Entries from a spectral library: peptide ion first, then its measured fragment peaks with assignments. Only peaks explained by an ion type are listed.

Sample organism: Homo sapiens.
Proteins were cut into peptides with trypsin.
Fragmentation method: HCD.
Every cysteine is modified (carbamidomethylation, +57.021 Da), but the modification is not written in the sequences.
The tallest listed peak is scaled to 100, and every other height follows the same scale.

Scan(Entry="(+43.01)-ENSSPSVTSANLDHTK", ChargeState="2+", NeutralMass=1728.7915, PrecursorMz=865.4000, m_z=[129.103, 145.062, 147.113, 173.056, 248.159, 287.100, 356.120, 374.130, 385.214, 443.153, 500.249, 635.323, 798.401, 885.440, 986.487, 1085.568, 1269.642], int=[16, 7, 9, 54, 8, 31, 60, 13, 13, 44, 9, 8, 9, 33, 61, 12, 100], label=["y1-H2O", "a1", "y1", "b1", "y2", "b2", "b3-H2O", "b3", "y3", "b4-H2O", "y4", "y12++", "y7", "y8", "y9", "y10", "y12"])
Confidence: 0.90

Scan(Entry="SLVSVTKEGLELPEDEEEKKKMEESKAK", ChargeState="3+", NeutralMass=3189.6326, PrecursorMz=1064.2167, m_z=[129.102, 173.128, 201.122, 218.148, 300.188, 369.212, 387.222, 433.275, 468.278, 587.337, 691.352, 797.409, 822.399, 844.465, 950.488, 967.955, 997.503, 1015.514, 1024.510, 1025.005, 1058.200, 1058.543, 1078.573, 1143.609, 1145.597, 1174.092, 1229.609, 1230.095, 1238.608, 1239.110, 1256.694, 1302.644, 1335.723, 1353.177, 1446.227, 1446.731], int=[24, 42, 54, 6, 28, 43, 22, 17, 25, 9, 7, 20, 17, 29, 16, 36, 15, 21, 9, 20, 17, 100, 8, 7, 8, 34, 6, 7, 26, 47, 10, 15, 7, 47, 16, 34], label=["y1-H2O", "a2", "b2", "y2", "b3", "b4-H2O", "b4", "y4", "b5-H2O", "b6", "y6", "y13++", "y7", "b8", "y8", "y16++", "y26+++", "y17-H2O++", "y17++", "y17++ M+1", "parent-H2O+++", "parent-NH3+++", "y9", "b11", "y19++", "y20++", "y21-H2O++", "y21-NH3++", "y21++", "y21++ M+1", "b12", "y22++", "y11", "y23++", "y25++", "y12-H2O"])
Confidence: 0.99

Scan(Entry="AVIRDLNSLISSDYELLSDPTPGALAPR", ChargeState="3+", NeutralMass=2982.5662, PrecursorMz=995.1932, m_z=[136.075, 171.112, 173.128, 175.118, 199.107, 199.179, 201.122, 226.118, 227.174, 272.170, 290.097, 293.112, 341.205, 343.207, 403.180, 406.197, 408.138, 456.292, 495.172, 548.326, 668.405, 681.401, 692.872, 774.398, 782.451, 830.415, 838.923, 839.424, 869.481, 879.500, 954.574, 982.563, 1067.658, 1081.558, 1095.650, 1182.682, 1194.642, 1269.720, 1307.722, 1384.736, 1676.845, 1789.913], int=[16, 5, 3, 3, 4, 3, 5, 3, 3, 15, 5, 7, 7, 11, 3, 3, 4, 4, 3, 4, 3, 28, 6, 3, 9, 4, 8, 9, 8, 100, 3, 21, 6, 45, 37, 6, 16, 3, 5, 12, 7, 4], label=["Y immonium", "b2", "internal SL-CO", "y1", "internal PT", "internal LI-CO", "internal SL", "internal PGA", "internal LI", "y2", "internal SSD", "internal YE", "y7++", "y3", "internal ISSD", "internal YEL", "internal DYE", "y4", "internal SDYE", "b10++", "b6", "y7", "b13++", "b14++", "b7", "b15-NH3++", "b15++", "b15++ M+1", "b8", "y9", "a9", "b9", "a10", "y11", "b10", "b11", "y12", "b12", "y13", "b13", "b15", "b16"])
Confidence: 0.99

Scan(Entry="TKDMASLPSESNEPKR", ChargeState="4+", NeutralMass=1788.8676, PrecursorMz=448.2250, m_z=[102.056, 175.119, 200.637, 230.150, 345.177, 348.508, 365.696, 383.241, 400.267, 414.198, 421.211, 430.216, 473.733, 522.260, 634.281, 643.352, 713.360, 730.384, 859.425, 946.458], int=[38, 100, 20, 14, 17, 62, 30, 17, 95, 13, 18, 18, 60, 75, 31, 30, 15, 81, 45, 86], label=["E immonium", "y1", "y3++", "b2", "b3", "y9+++", "y6++", "y3-NH3", "y3", "b8-NH3++", "y7-H2O++", "y7++", "y8++", "y9++", "b6", "y5", "y6-NH3", "y6", "y7", "y8"])
Confidence: 0.99